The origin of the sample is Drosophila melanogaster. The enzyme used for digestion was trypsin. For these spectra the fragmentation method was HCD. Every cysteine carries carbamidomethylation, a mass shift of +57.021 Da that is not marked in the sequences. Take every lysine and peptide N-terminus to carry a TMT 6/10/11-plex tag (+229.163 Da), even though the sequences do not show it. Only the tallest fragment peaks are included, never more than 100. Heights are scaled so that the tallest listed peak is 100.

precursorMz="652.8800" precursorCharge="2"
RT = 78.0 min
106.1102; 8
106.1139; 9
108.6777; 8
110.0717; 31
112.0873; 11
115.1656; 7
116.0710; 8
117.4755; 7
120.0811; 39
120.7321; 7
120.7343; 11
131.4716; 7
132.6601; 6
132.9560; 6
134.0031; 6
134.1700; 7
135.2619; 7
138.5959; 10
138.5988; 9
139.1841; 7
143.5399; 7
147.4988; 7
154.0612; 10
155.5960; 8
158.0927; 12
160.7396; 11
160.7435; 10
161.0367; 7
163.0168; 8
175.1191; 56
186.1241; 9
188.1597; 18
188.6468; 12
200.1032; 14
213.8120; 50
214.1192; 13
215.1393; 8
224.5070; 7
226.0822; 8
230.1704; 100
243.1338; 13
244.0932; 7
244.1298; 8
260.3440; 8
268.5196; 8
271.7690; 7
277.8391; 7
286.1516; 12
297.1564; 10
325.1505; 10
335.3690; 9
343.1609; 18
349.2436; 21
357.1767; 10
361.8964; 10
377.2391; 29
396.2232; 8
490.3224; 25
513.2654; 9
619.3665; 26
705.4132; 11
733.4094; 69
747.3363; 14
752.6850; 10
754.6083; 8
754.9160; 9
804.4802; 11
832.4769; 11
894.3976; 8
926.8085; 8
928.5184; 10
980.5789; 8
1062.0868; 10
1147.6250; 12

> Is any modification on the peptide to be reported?
No reportable modification.

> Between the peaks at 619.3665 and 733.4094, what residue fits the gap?
The distance between the peaks is 114.0429, which fits the residue mass of asparagine (N), 114.0429.

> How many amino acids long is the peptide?
Residues: 9.

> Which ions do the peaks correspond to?
175.1191 [y1 +R], 928.5184 [y8], 377.2391 [b1 +F], 490.3224 [b2 +L], 619.3665 [b3 +E], 733.4094 [b4 +N], 832.4769 [b5 +V], 158.0927 [y1-NH3], 286.1516 [y2-NH3], 349.2436 [a1], 705.4132 [a4], 804.4802 [a5], 325.1505 [internal ENV-H2O], 343.1609 [internal ENV], 357.1767 [internal LEN], 112.0873 [R-NH3 immonium], 120.0811 [F immonium], 230.1704 [whole tag]

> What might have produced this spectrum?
{"FLENVVAQR": "confident, 99%"}

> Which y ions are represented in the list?
y1 and y8.